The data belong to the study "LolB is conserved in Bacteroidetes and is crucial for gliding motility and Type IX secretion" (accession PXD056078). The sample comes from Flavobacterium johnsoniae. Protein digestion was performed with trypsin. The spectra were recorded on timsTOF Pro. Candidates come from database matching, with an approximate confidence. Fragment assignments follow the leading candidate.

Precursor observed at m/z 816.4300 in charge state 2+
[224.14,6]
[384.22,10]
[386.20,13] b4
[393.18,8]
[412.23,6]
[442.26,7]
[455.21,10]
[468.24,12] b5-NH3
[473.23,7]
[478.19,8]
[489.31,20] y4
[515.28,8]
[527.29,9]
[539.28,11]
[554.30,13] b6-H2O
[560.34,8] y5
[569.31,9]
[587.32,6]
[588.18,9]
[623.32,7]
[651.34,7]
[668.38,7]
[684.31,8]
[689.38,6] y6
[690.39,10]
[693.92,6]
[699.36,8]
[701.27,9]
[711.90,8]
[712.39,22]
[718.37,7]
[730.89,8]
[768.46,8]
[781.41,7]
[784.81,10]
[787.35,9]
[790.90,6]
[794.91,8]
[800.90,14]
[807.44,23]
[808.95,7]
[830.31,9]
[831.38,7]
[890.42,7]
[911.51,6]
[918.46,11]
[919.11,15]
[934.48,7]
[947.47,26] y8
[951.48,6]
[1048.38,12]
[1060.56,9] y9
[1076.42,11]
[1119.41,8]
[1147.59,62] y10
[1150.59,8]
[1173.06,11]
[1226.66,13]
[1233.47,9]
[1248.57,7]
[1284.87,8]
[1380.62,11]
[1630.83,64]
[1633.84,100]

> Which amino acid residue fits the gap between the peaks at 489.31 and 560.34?
Observed 71.03, residue mass 71.04, matched to alanine (A).

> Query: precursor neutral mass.
Neutral mass: 1630.845 Da; formula: (m/z − 1.00728) × 2.

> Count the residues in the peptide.
It contains 15 residues.

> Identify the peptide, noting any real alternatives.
{"ATVNVSLEEEATQLK": "99%"}

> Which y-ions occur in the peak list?
y4, y5, y6, y8, y9 and y10.

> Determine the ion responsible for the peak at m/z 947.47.
m/z: 947.47 | Ion: y8 | Description: the last 8 residues (EEEATQLK), charge 1+

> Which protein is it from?
TonB-dependent receptor (BKM63_02635, A0A1J7CNN7), residues 98 to 112; it is shared, with other genes numbering 1.